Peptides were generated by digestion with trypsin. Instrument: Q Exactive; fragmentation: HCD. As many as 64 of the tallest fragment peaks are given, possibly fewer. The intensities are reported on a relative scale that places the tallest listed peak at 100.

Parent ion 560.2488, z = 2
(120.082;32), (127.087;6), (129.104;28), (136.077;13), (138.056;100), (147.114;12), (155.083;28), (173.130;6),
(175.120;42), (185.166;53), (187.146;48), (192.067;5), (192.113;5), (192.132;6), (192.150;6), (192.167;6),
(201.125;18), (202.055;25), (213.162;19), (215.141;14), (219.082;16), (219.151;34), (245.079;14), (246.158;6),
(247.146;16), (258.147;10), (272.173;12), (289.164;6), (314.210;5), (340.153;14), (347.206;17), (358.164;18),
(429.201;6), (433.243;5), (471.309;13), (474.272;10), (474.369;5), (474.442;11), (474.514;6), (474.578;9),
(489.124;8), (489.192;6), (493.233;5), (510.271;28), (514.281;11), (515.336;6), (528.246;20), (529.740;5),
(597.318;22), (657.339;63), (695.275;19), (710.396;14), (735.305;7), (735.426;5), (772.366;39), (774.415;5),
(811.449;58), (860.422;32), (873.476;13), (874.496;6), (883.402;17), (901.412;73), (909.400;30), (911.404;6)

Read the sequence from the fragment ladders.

The uncharged mass of the precursor at m/z 560.2488 (2+) is 1118.483 Da.

y series, reading in from the C-terminus, initial value water plus a proton (19.018):
y1 175.120: +156.102 = R
y2 246.158: +71.038 = A
y3 347.206: +101.048 = T
y4 510.271: +163.065 = Y
y5 657.339: +147.068 = F
y6 772.366: +115.027 = D
y7 901.412: +129.046 = E
Spacing between the final y ion and MH+: 218.08 = a mass that would fit A + M(+15.99), or M + S

From these steps alone: [218.08]EDFYTAR.

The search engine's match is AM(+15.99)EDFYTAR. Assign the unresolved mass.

218.08 Da is AM(+15.99), whose residues add up to 218.073.
The peptide's calculated mass is 1118.470 Da.

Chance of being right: 99%
Fragment matches: 120.082 imm(F) | 136.077 imm(Y) | 155.083 b2-CH4SO | 175.120 y1 | 219.082 b2 | 246.158 y2 | 347.206 y3 | 510.271 y4 | 528.246 parent-CH4SO²⁺ | 657.339 y5 | 772.366 y6 | 883.402 y7-H2O | 901.412 y7